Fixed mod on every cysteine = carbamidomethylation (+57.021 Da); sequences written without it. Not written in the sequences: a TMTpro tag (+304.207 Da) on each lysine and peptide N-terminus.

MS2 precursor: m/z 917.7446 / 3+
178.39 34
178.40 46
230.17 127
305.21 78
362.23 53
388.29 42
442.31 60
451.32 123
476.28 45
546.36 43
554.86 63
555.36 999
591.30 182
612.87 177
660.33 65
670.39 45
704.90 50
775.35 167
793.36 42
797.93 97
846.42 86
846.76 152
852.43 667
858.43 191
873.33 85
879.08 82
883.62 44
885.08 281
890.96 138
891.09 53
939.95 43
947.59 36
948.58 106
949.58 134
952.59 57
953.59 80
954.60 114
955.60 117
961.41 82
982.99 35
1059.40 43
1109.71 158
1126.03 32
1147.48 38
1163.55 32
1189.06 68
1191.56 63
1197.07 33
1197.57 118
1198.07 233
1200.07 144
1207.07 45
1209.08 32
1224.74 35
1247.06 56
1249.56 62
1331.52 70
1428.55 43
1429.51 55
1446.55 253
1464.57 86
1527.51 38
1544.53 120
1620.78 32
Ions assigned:
tag ion: 305.21
b1: 362.23
y2^2: 442.31
y1: 451.32
b2: 476.28
y4-H2O^2: 546.36
y4^2: 555.36
b3: 591.30
y5^2: 612.87
b4-H3PO4: 660.33
y6^2: 670.39
y7-H3PO4^2: 704.90
b5-H3PO4: 775.35
y9-H3PO4^2: 797.93
b5: 873.33
y2: 883.62
precursor-H3PO4^3: 885.08
y11-H3PO4^2: 890.96
y11^2: 939.95
b7-H3PO4: 961.41
b7: 1059.40
y4: 1109.71
b9-H3PO4: 1147.48
y5: 1224.74
b11-H3PO4: 1429.51
b12-H3PO4: 1544.53
Matches: {"GNDS(ph)DGEGES(ph)DDPEKK": "99%"}
Modifications: phosphorylation on S4 and phosphorylation on S10 | Chemical formula: C88[13C]21H176N22[15N]6O49P2 | Explained intensity: 47% | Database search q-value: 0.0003 | Protein: Vacuolar protein sorting-associated protein 4B (VPS4B, O75351) | Residues: 99-114 | Order taken from the database: S4-D5, G6-E7, G8-S10, P13-E14

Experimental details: The biological material was derived from Homo sapiens. Sample conditions: extract: phosphopeptide enrichment (Fe-NTA). Protein cleavage by trypsin. The instrument was Orbitrap Fusion Lumos, and the fragmentation method was HCD.